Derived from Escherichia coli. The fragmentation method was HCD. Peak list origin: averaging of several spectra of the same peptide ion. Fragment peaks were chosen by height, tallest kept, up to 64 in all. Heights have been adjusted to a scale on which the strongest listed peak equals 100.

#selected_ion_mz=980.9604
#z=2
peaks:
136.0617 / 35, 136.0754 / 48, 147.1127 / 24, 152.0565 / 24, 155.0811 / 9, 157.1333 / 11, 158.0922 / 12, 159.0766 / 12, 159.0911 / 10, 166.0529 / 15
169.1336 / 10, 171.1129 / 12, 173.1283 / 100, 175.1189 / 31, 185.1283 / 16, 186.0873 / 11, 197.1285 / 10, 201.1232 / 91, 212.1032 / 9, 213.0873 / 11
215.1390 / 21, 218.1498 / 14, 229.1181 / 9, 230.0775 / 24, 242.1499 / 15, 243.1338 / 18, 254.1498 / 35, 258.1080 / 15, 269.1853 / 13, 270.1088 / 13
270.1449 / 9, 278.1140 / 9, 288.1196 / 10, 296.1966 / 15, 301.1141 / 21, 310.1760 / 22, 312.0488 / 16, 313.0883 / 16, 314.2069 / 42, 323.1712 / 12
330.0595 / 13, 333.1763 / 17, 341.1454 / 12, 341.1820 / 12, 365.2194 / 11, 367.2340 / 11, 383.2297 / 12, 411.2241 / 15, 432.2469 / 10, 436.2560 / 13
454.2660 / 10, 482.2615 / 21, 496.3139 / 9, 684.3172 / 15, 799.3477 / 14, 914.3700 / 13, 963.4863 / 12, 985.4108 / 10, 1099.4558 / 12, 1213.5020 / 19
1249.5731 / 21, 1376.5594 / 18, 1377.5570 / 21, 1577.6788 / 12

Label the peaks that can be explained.
y1 147.11 | y2 310.18 | y3 411.22 | y4 482.26 | y6 684.32 | y7 799.35 | y8 914.37 | y9 985.41 | y10 1099.46 | y11 1213.50 | y12 1376.56 | b2 201.12 | b3 314.21 | b3-H2O 296.20 | b4-H2O 367.23 | b5-H2O 454.27 | a2 173.13 | int(LA-CO) 157.13 | int(NA-CO) 158.09 | int(AS) 159.08 | int(LA) 185.13 | int(NA) 186.09 | int(DAT-H2O) 270.11 | int(YN) 278.11 | int(DAT) 288.12 | int(NAD) 301.11 | imm. Y 136.08 | y12 13C 1377.56

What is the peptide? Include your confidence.
SILASLYNNADDSDATYK
Probability correct: 99%
Competing matches: none close